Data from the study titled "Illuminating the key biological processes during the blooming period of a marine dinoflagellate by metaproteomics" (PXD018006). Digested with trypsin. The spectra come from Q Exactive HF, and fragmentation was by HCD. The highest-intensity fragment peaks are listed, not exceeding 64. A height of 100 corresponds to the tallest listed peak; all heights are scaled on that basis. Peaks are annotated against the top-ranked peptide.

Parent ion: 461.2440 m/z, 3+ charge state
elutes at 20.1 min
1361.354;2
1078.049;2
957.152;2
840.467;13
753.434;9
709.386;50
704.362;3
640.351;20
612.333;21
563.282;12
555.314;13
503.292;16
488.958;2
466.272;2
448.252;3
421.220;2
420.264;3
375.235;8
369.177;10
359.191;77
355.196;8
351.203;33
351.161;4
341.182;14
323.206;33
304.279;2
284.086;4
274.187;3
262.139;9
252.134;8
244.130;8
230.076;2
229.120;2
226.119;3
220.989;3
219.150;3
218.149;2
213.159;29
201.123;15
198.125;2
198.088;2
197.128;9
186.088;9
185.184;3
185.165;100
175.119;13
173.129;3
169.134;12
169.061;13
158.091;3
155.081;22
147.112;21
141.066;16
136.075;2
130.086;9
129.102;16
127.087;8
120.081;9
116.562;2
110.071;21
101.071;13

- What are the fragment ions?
  110.071 -> immonium H; 640.351 -> y5+; 503.292 -> y4+; 840.467 -> y7+; 175.119 -> y1+; 101.071 -> immonium Q; 169.061 -> b2-NH3+; 753.434 -> y6+; 186.088 -> b2+; 375.235 -> y3+; 284.086 -> b3-NH3+; 274.187 -> y2+; 158.091 -> a2+

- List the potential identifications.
  ANDLQSLHQTVR - 0.99

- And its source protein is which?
  Uncharacterized protein (PCOR1329_LOCUS57460, A0ABN9VI74, Prorocentrum cordatum), residues 88 to 99.

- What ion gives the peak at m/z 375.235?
  At m/z 375.235 the ion is y3+, which denotes the last 3 residues (TVR), charge 1+.